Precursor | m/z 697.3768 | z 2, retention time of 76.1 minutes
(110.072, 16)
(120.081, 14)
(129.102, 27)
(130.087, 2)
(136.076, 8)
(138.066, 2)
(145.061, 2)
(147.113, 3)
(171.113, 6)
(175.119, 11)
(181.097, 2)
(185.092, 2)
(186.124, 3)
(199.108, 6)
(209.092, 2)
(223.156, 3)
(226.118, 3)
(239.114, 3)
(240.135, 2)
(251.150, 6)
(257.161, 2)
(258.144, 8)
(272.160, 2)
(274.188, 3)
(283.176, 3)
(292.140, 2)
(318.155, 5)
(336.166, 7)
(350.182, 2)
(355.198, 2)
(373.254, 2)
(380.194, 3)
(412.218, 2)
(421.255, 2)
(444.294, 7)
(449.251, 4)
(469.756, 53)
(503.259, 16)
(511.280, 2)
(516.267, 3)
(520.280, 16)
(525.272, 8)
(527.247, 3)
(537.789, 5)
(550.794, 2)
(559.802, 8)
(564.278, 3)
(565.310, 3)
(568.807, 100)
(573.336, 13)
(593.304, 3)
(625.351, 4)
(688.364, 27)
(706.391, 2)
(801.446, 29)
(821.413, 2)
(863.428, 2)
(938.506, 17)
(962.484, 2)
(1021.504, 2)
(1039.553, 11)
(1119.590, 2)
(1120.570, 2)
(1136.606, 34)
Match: SGIPTHLDEAVVR
Probability correct: 0.99
PTMs: none
Chemical formula: C60H100N18O20
Error: +2.1 ppm
Explained intensity: 78%
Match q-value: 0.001
Taxon: Mus musculus
Specificity: one end was not made by the enzyme
Order not fixed by the main ion series: S1-G2
Annotated peaks: 175.119 y1, 274.188 y2, 373.254 y3, 444.294 y4, 573.336 y5, 688.364 y6, 801.446 y7, 938.506 y8, 469.756 y8++, 1039.553 y9, 520.280 y9++, 1136.606 y10, 568.807 y10++, 625.351 y11++, 145.061 b2, 258.144 b3, 355.198 b4, 593.304 b6, 706.391 b7, 821.413 b8, 1021.504 b10, 1120.570 b11, 257.161 y2-NH3, 511.280 y9-H2O++, 1119.590 y10-NH3, 559.802 y10-H2O++, 240.135 b3-H2O, 565.310 a6, 171.113 internal GI, 181.097 internal PT-H2O, 199.108 internal PT, 223.156 internal HL-CO, 239.114 internal TH, 251.150 internal HL, 318.155 internal PTH-H2O, 336.166 internal PTH, 449.251 internal IPTH, 564.278 internal PTHLD, 110.072 immonium H

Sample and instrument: The material is from Mus musculus. The study asks which proteins bind ARAF in NRAS-mutated mouse melanoma cells. Endogenous ARAF was immunoprecipitated from ARAF-only cells (BRAF and CRAF double knockout, 5 replicates) and from control cells with shRNA knockdown of ARAF (4 replicates). The immune complexes were compared by label-free quantitative LC-MS/MS. Recorded for this sample: strain: NRAS-mutated mouse melanoma cells; material: cultured melanoma cells; medium: HAM F-12 with 10% fetal bovine serum; extract: anti-ARAF immunoprecipitation, on-bead tryptic digest. Digestion enzyme: trypsin. MS/MS on Q Exactive HF-X, fragmentation by HCD.